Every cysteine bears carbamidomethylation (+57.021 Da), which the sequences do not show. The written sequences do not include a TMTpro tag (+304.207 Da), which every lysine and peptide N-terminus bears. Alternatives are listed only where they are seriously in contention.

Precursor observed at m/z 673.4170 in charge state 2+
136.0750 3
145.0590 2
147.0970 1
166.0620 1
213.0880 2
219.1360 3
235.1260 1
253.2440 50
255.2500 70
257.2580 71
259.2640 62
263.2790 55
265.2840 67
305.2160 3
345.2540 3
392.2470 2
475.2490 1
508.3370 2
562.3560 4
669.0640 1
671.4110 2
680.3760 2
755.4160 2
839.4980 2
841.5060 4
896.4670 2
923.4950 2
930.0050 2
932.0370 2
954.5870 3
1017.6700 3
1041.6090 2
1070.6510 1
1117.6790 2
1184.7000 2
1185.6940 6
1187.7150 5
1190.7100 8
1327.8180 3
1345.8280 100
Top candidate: SLGLYGK
How sure: highly likely, 90%
Chemical formula: C50[13C]14H106N10[15N]4O16
Monoisotopic mass: 1344.8262 Da
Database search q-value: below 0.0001
Precursor neutral mass: 1344.819 Da
Residues the ladder does not order: G6-K7
Fragment ions:
136.08: Y immonium
305.22: whole tag
392.25: b(1)
508.34: y(2)
562.36: b(3)
671.41: y(3)
841.51: y(5)
954.59: y(6)
1345.83: parent

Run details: Taxonomy: Cricetulus griseus. Proteolysis was carried out with trypsin. Mass spectrometer used: timsTOF Pro.